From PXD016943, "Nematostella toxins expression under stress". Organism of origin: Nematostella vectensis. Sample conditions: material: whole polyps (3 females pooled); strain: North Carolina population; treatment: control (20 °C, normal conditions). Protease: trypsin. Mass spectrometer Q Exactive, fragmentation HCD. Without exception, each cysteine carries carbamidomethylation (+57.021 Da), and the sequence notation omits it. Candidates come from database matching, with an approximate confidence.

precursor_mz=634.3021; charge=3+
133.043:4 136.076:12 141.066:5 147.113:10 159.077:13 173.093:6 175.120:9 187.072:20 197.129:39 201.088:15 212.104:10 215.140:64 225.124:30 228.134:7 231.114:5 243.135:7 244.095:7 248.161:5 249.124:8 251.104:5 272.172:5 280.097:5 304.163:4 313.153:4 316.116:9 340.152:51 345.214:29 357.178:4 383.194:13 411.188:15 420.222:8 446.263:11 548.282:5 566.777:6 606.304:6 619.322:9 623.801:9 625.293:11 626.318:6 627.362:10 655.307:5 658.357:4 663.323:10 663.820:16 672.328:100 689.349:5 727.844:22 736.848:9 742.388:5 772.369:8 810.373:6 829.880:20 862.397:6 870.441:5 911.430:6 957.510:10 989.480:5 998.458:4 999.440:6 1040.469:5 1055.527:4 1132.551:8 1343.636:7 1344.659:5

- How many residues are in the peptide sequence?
  17 amino acid residues.

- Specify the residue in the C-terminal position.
  Lysine (K)

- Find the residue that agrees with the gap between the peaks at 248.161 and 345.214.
  The gap comes to 97.053. The residue that fits is proline (P), residue mass 97.053.

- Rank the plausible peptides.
  ELDAEPNGEEKNETPTK, 99%

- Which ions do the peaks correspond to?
  147.113 y1
159.077 int(DA-CO)
173.093 int(AE-CO)
187.072 int(DA)
201.088 int(AE)
212.104 int(PN)
215.140 a2
225.124 b2-H2O
243.135 b2
244.095 int(NE)
248.161 y2
316.116 int(DAE)
340.152 b3-H2O
345.214 y3
411.188 b4-H2O
446.263 y4
566.777 y10 2+
623.801 y11 2+
655.307 int(PNGEEK)
663.323 y12-H2O 2+
663.820 y12-NH3 2+
672.328 y12 2+
689.349 y6
727.844 y13-H2O 2+
736.848 y13 2+
772.369 y14 2+
829.880 y15 2+
1132.551 y10
1343.636 y12

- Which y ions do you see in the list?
  y1, y2, y3, y4, y6, y10, y11, y12, y13, y14 and y15.